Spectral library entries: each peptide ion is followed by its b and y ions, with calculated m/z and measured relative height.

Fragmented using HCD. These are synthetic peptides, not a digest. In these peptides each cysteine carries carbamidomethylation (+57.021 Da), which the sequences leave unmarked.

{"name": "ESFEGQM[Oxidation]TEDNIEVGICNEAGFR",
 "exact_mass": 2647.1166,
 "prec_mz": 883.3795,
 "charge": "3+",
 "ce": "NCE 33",
 "mz": [693.3315, 450.2459, 175.1190, 1023.4677, 379.2088, 1284.4685, 579.2885, 825.3083, 1170.4255, 322.1874, 1055.3986, 364.1503, 493.1929, 217.0819, 926.3560, 1397.5526, 678.2729],
 "intensity": [999, 890, 883, 813, 568, 351, 310, 262, 203, 179, 168, 161, 155, 154, 141, 113, 93],
 "annotation": ["y6", "y4", "y1", "y9", "y3", "b11", "y5", "b7", "b10", "y2", "b9", "b3", "b4", "b2", "b8", "b12", "b6"]}

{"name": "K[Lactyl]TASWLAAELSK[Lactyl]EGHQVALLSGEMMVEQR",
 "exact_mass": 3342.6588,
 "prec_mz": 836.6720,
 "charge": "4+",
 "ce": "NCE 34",
 "mz": [1230.6365, 175.1190, 1430.7526, 646.3195, 759.4036, 715.8799, 795.9025, 901.4778, 302.1711, 971.4893, 1026.5234, 187.1077],
 "intensity": [999, 750, 287, 259, 220, 145, 144, 135, 131, 115, 109, 85],
 "annotation": ["b11", "y1", "b12", "b5", "b6", "b12 2+", "y14 2+", "b8", "b2", "b26 3+", "b18 2+", "b3 2+"]}

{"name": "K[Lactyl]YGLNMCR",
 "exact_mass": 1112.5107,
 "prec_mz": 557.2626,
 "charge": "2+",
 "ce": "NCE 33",
 "mz": [421.2082, 750.3386, 175.1190, 364.1867, 375.6729, 534.2922, 648.3351, 779.3756],
 "intensity": [999, 740, 551, 467, 113, 59, 51, 47],
 "annotation": ["b3", "y6", "y1", "b2", "y6 2+", "b4", "b5", "b6"]}

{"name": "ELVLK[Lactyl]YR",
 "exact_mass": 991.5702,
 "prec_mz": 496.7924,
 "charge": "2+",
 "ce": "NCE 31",
 "mz": [651.3824, 538.2984, 750.4509, 338.1823, 243.1339, 175.1190, 326.1949, 342.2024, 375.7291, 863.5349, 818.4658, 328.2049, 455.2864, 409.7365],
 "intensity": [999, 688, 612, 436, 332, 199, 123, 50, 37, 22, 15, 6, 5, 2],
 "annotation": ["y4", "y3", "y5", "y2", "b2", "y1", "y4 2+", "b3", "y5 2+", "y6", "b6", "b5 2+", "b4", "b6 2+"]}

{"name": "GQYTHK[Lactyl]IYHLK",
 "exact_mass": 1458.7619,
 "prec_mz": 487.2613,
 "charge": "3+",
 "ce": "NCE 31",
 "mz": [186.0873, 505.7927, 637.8482, 556.3166, 260.1969, 673.4032, 560.3191, 147.1128, 873.5193, 1010.5782, 397.2558, 199.1315, 1063.5208, 349.1506, 437.2633],
 "intensity": [999, 916, 675, 551, 533, 524, 330, 296, 228, 209, 201, 62, 48, 36, 34],
 "annotation": ["b2", "y7 2+", "y9 2+", "y8 2+", "y2", "y5", "y4", "y1", "y6", "y7", "y3", "y3 2+", "b8", "b3", "y6 2+"]}

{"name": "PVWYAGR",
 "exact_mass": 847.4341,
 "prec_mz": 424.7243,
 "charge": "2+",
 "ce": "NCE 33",
 "mz": [652.3202, 466.2408, 751.3886, 175.1190, 197.1284, 303.1775, 232.1404, 383.2078],
 "intensity": [999, 343, 308, 226, 196, 116, 43, 25],
 "annotation": ["y5", "y4", "y6", "y1", "b2", "y3", "y2", "b3"]}

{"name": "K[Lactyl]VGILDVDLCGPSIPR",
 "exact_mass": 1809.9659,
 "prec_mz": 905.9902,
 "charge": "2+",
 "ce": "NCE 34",
 "mz": [175.1190, 357.2133, 300.1918, 272.1717, 626.3621, 470.2973, 569.3406, 1511.7887, 385.2558, 472.2878, 698.4083, 583.3813],
 "intensity": [999, 866, 469, 455, 292, 147, 110, 90, 63, 61, 56, 27],
 "annotation": ["y1", "b3", "b2", "y2", "y6", "b4", "y5", "y14", "y3", "y4", "b6", "b5"]}

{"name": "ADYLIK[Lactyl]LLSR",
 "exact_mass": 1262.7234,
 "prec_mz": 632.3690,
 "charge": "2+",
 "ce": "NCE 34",
 "mz": [801.5193, 688.4352, 175.1190, 350.1347, 914.6033, 262.1510, 488.3191, 375.2350, 1077.6666, 187.0713, 463.2187, 776.4189],
 "intensity": [999, 771, 471, 440, 364, 260, 256, 199, 120, 101, 92, 54],
 "annotation": ["y6", "y5", "y1", "b3", "y7", "y2", "y4", "y3", "y8", "b2", "b4", "b6"]}

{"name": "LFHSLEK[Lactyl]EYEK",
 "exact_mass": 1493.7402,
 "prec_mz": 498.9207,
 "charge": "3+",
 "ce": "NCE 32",
 "mz": [768.3774, 147.1128, 439.2187, 568.2613, 485.2507, 276.1554, 727.3774, 398.2187, 598.3348, 617.8011, 1097.5361, 897.4200, 384.6924, 691.3353, 1010.5041, 1056.5360, 364.1923, 243.1290, 464.2504, 927.4935, 674.8246, 528.7717, 610.3033, 199.6130, 261.1598],
 "intensity": [999, 966, 584, 583, 462, 325, 304, 285, 241, 231, 217, 194, 172, 100, 71, 66, 66, 58, 49, 29, 29, 27, 26, 20, 13],
 "annotation": ["y5", "y1", "y3", "y4", "b4", "y2", "b6", "b3", "b5", "y9 2+", "y8", "y6", "y5 2+", "y10 2+", "y7", "b8", "b6 2+", "b4 2+", "b7 2+", "b7", "b10 2+", "b8 2+", "b9 2+", "b3 2+", "b2"]}

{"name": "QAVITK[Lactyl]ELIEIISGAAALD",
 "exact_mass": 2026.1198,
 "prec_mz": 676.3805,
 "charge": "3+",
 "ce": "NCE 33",
 "mz": [959.5044, 299.1714, 247.1288, 200.1030, 655.8820, 842.4618, 1197.6725, 955.5459, 134.0448],
 "intensity": [999, 75, 48, 44, 44, 42, 31, 30, 21],
 "annotation": ["y10", "b3", "y2", "b2", "b11 2+", "b7", "b10", "b8", "y1"]}

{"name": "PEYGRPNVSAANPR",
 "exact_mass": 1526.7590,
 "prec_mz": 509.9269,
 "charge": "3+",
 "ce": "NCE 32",
 "mz": [651.3391, 715.8604, 227.1026, 175.1190, 615.3209, 569.8074, 457.2299, 528.2889, 925.4850, 302.1479, 814.3842, 386.2146, 463.2462, 541.2967, 1142.5588, 603.2885, 407.6957, 390.1660, 714.3893, 677.3309, 536.2645, 571.7831],
 "intensity": [999, 828, 251, 230, 154, 115, 75, 64, 59, 35, 33, 30, 29, 22, 20, 19, 19, 15, 15, 13, 13, 4],
 "annotation": ["y12 2+", "y13 2+", "b2", "y1", "y6", "y11 2+", "b8 2+", "y5", "y9", "b5 2+", "b7", "y3", "y9 2+", "y10 2+", "b11", "b5", "b7 2+", "b3", "y7", "b13 2+", "b10 2+", "b11 2+"]}

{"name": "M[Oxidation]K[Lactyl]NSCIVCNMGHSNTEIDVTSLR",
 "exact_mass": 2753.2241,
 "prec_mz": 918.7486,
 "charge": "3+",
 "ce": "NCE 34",
 "mz": [175.1190, 348.1588, 1234.6273, 575.3511, 1428.7078, 690.3781, 288.2030, 803.4622, 1371.6863, 932.5048, 1033.5524, 1204.0436, 686.3468, 476.2827, 837.3992],
 "intensity": [999, 813, 787, 633, 582, 463, 424, 374, 354, 296, 280, 267, 238, 225, 212],
 "annotation": ["y1", "b2", "y11", "y5", "y13", "y6", "y2", "y7", "y12", "y8", "y9", "y21 2+", "y12 2+", "y4", "y15 2+"]}

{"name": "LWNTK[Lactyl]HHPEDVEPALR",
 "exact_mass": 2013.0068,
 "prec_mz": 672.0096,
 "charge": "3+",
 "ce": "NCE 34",
 "mz": [1025.5262, 857.9290, 456.2929, 1162.5851, 300.1707, 684.4039, 799.4308, 175.1190, 800.9075, 513.2667, 950.9686, 928.4734, 650.3256, 1299.6440, 585.3355, 750.3837, 581.7962, 989.4952, 288.2030, 852.4363, 863.9128, 665.8124, 414.2136, 779.8679, 228.6501, 715.3466],
 "intensity": [999, 430, 373, 290, 213, 211, 166, 156, 150, 127, 112, 95, 92, 82, 77, 77, 76, 58, 48, 32, 28, 27, 26, 21, 10, 10],
 "annotation": ["y9", "y14 2+", "y4", "y10", "b2", "y6", "y7", "y1", "y13 2+", "y9 2+", "y15 2+", "y8", "y11 2+", "y11", "y5", "y12 2+", "y10 2+", "b7", "y2", "b6", "b14 2+", "b10 2+", "b3", "b12 2+", "y4 2+", "b11 2+"]}